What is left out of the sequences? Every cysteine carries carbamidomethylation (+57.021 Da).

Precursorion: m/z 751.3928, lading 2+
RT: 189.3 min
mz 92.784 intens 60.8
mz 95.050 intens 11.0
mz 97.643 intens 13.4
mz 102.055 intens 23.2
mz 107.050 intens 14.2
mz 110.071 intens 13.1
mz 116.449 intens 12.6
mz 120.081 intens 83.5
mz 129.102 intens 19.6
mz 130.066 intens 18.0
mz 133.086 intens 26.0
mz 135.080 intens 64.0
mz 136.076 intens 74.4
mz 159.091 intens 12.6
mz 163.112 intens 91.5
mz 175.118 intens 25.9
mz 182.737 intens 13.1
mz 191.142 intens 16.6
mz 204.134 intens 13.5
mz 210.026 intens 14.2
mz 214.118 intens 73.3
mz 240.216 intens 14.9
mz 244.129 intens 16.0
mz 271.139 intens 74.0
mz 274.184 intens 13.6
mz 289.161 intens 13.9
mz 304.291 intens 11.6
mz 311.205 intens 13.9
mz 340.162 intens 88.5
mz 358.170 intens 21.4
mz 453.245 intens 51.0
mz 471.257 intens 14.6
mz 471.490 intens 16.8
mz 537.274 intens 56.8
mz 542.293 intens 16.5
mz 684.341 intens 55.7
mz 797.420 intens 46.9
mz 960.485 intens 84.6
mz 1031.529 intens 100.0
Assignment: (+43.01)-AVGSIAYLFFTNR
Assignment confidence: high, 99%
Other contenders: n/a
Elemental formula: C70H104N18O19
Monoisotopic mass: 1500.7725 Da
Intensity explained: 64%
Cleavages seen: 10 of 12
From protein: Low-density lipoprotein receptor (LDLR, P01130)
Protein positions: 394-406
Protein's organism: Homo sapiens
What each peak is:
| m/z | ion |
|---|---|
| 175.118 | y1 |
| 289.161 | y2 |
| 537.274 | y4 |
| 684.341 | y5 |
| 797.420 | y6 |
| 960.485 | y7 |
| 1031.529 | y8 |
| 214.118 | b2 |
| 271.139 | b3 |
| 358.170 | b4 |
| 471.257 | b5 |
| 542.293 | b6 |
| 340.162 | b4-H2O |
| 453.245 | b5-H2O |
| 244.129 | internal VGS |
| 120.081 | immonium F |
| 136.076 | immonium Y |

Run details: The sample derives from Homo sapiens. Enzymatic digestion was performed using trypsin. Precursors were fragmented using HCD.